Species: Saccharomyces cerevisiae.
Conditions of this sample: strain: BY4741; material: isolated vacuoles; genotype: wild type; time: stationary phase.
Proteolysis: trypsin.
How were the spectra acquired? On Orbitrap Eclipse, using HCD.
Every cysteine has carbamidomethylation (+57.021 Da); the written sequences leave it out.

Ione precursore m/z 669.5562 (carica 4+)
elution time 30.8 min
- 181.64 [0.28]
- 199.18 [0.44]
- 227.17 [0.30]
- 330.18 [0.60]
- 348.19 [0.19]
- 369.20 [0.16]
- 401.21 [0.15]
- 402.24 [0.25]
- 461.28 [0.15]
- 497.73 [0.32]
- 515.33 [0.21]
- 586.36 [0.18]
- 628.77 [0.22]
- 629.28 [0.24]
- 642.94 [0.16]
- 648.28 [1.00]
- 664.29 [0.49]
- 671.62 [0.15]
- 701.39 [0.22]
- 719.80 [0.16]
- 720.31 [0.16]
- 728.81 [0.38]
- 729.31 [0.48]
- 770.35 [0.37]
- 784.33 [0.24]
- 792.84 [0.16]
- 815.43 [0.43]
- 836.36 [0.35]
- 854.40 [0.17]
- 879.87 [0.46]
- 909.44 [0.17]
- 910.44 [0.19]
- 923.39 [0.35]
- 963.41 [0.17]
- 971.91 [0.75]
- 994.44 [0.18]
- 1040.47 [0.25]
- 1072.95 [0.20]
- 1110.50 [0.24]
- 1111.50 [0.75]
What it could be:
1) FSIIAGGSPSSSQEAFDSHGNTEHGR (confident)
Modified residues: none; Elemental formula: C112H167N35O42; Theoretical neutral mass: 2674.2008 Da; Precursor error: -1.9 ppm; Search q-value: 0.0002
Interpreted peaks: y3+ = 369.20, y7+ = 770.35, y9+ = 994.44, y9++ = 497.73, y11++ = 628.77, y12++ = 664.29, y13++ = 728.81, y14++ = 792.84, y15++ = 836.36, y16++ = 879.87, y17++ = 923.39, y18++ = 971.91, y18+++ = 648.28, b3+ = 348.19, b4+ = 461.28, y13-H2O++ = 719.80, y13-NH3++ = 720.31, y14-NH3++ = 784.33, y18-NH3++ = 963.41, b3-H2O+ = 330.18, II-CO internal = 199.18, II internal = 227.17, y11++ 13C = 629.28, y13++ 13C = 729.31